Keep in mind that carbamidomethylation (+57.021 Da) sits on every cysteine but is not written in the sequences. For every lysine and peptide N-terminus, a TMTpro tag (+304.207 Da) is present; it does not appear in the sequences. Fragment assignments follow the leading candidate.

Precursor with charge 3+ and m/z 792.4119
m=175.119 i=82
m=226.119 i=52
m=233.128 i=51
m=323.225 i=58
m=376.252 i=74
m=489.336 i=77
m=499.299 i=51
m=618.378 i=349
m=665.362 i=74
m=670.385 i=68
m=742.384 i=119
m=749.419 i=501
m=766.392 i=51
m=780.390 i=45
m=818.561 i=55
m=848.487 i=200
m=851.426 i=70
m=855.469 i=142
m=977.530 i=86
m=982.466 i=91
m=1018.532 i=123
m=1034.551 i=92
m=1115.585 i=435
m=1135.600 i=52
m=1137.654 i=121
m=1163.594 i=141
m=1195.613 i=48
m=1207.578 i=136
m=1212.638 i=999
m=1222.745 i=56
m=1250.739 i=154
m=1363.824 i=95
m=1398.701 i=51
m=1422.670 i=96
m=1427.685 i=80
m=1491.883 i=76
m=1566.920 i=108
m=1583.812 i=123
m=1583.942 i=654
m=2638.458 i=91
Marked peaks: 175.119 (y1+) | 499.299 (y4+) | 742.384 (y6+) | 855.469 (y7+) | 1018.532 (y8+) | 1115.585 (y9+) | 1212.638 (y10+) | 1398.701 (y12+) | 376.252 (b1+) | 489.336 (b2+) | 618.378 (b3+) | 749.419 (b4+) | 848.487 (b5+) | 977.530 (b6+) | 1034.551 (b7+) | 1163.594 (b8+) | 1195.613 (y10-NH3+) | 1135.600 (a8+)
Sequences that fit:
1) AIEMVEGEPPYLNENPLR, probability 99%
PTMs: only the fixed ones
Share of listed intensity explained: 60%
Bond coverage: 14 of 17
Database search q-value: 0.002
Termini: one end was not made by the enzyme
Residues the ladder does not order: N13-E14, N15-L17

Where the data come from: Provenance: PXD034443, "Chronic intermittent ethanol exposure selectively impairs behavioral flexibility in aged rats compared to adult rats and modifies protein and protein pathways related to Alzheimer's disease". The sample was sourced from Rattus norvegicus. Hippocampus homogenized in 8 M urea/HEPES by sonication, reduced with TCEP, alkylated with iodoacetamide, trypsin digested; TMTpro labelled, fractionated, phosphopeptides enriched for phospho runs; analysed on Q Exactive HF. The sample: material: hippocampus; time: young adult (8 weeks old at start); tmt mix: ethanol gavage and water gavage rats; fraction: 16. Digest: trypsin. Instrument of acquisition: Q Exactive HF.